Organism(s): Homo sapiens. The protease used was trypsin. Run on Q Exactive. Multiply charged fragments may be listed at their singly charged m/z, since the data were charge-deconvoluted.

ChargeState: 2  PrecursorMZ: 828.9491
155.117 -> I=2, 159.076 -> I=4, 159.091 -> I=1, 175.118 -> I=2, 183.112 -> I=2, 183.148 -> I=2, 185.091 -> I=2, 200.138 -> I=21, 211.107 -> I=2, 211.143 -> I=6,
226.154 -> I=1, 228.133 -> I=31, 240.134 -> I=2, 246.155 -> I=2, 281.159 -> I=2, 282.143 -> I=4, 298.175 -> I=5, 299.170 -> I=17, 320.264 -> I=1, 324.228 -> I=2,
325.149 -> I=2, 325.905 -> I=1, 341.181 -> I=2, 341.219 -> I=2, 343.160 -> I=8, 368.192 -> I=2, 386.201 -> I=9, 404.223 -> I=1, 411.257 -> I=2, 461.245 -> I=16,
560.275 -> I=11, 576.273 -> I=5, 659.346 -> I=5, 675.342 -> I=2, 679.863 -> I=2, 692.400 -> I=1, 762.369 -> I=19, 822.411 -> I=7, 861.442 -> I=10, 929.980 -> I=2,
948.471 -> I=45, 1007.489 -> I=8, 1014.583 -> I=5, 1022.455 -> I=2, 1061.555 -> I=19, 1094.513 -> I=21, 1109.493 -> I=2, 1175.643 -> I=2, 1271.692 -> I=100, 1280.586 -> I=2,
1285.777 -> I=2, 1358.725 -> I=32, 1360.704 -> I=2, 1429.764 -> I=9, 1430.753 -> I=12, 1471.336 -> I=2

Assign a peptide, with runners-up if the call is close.
#1 NLASPLLSVSVDGTQR | 99%

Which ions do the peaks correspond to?
y1 at 175.12, y3 at 404.22, y4 at 461.25, y5 at 576.27, y6 at 675.34, y7 at 762.37, y8 at 861.44, y9 at 948.47, y10 at 1061.56, y12 at 1271.69, y13 at 1358.73, y13²⁺ at 679.86, y14 at 1429.76, b2 at 228.13, b3 at 299.17, b4 at 386.20, b2-NH3 at 211.11, b3-H2O at 281.16, b3-NH3 at 282.14, b4-H2O at 368.19, b7-NH3 at 692.40, a2 at 200.14, int(AS) at 159.08, int(PL-CO) at 183.15, int(SP) at 185.09, int(PL) at 211.14, int(SPL) at 298.18, int(PLL) at 324.23, int(SPLL) at 411.26